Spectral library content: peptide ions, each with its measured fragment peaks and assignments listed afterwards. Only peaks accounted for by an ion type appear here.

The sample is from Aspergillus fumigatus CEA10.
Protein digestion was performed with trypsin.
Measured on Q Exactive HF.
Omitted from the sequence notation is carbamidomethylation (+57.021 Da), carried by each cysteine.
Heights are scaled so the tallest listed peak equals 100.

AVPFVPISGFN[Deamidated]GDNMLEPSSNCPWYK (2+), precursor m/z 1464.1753
120.081 12 imm(F), 143.118 7 a2,
147.113 5 y1, 159.091 6 imm(W),
171.113 8 b2, 268.165 23 b3,
298.176 14 PIS internal, 310.176 19 y2,
344.197 100 VPF internal, 355.197 7 PISG internal,
387.239 20 a4, 407.155 4 SGFN[Deamidated] internal,
415.233 72 b4, 441.250 7 PFVP internal,
444.169 6 CPW internal, 447.204 8 PWY internal,
486.308 12 a5, 496.255 7 y3,
502.268 9 PISGF internal, 514.302 14 b5,
546.197 12 PSSNC internal, 554.335 6 PFVPI internal,
593.308 56 y4, 617.294 14 PISGFN[Deamidated] internal,
753.339 16 y5, 867.383 7 y6,
954.418 12 y7, 1041.451 5 y8,
1120.500 6 y9-H2O, 1121.477 6 y9-NH3,
1138.498 91 y9, 1249.544 7 y10-H2O,
1250.521 5 y10-NH3, 1267.547 15 y10,
1380.632 7 y11, 1625.713 6 y13,
1797.765 10 y15, 1912.804 7 y16,
2414.054 5 y21
Posterior probability: 95%